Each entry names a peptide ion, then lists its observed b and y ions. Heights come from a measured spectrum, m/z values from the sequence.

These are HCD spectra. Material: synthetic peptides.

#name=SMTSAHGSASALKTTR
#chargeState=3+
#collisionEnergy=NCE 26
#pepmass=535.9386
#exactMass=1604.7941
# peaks
* [219.080,130] "b2"
* [253.158,20] "y4++"
* [309.700,30] "y5++"
* [320.127,50] "b3"
* [377.214,100] "y3"
* [388.735,20] "y7++"
* [496.280,150] "y10++"
* [505.309,100] "y4"
* [564.810,380] "y11++"
* [600.328,150] "y12++"
* [615.255,30] "b6"
* [618.393,40] "y5"
* [643.844,310] "y13++"
* [694.368,999] "y14++"
* [759.888,50] "y15++"
* [776.462,10] "y7"
* [988.415,40] "b11"
* [991.553,30] "y10"
* [1101.499,30] "b12"
$$$$

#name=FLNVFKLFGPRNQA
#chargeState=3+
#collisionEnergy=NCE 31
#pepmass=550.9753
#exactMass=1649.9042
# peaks
* [261.160,360] "b2"
* [293.159,30] "y5++"
* [321.670,10] "y6++"
* [332.156,20] "y3"
* [375.203,200] "b3"
* [474.271,90] "b4"
* [515.793,210] "y9++"
* [585.310,280] "y5"
* [589.327,430] "y10++"
* [621.340,40] "b5"
* [638.862,160] "y11++"
* [642.332,759] "y6"
* [695.883,999] "y12++"
* [717.406,20] "b12++"
* [749.434,120] "b6"
* [752.425,310] "y13++"
* [789.400,839] "y7"
* [862.519,60] "b7"
* [902.484,669] "y8"
* [1030.579,220] "y9"
* [1177.648,220] "y10"
$$$$

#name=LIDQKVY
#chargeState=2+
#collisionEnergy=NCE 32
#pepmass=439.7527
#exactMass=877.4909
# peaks
* [182.081,605] "y1"
* [227.175,545] "b2"
* [281.150,121] "y2"
* [342.202,30] "b3"
* [383.211,61] "y6++"
* [409.245,939] "y3"
* [470.261,91] "b4"
* [537.303,515] "y4"
* [598.356,61] "b5"
* [652.330,999] "y5"
* [697.424,121] "b6"
* [765.414,333] "y6"
$$$$

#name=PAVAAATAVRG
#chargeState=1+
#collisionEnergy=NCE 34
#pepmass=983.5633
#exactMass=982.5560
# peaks
* [169.097,579] "b2"
* [232.140,210] "y2"
* [268.166,869] "b3"
* [331.209,210] "y3"
* [339.203,909] "b4"
* [410.240,999] "b5"
* [481.277,629] "b6"
* [582.325,410] "b7"
* [653.362,480] "b8"
* [752.430,250] "b9"
* [908.531,350] "b10"
$$$$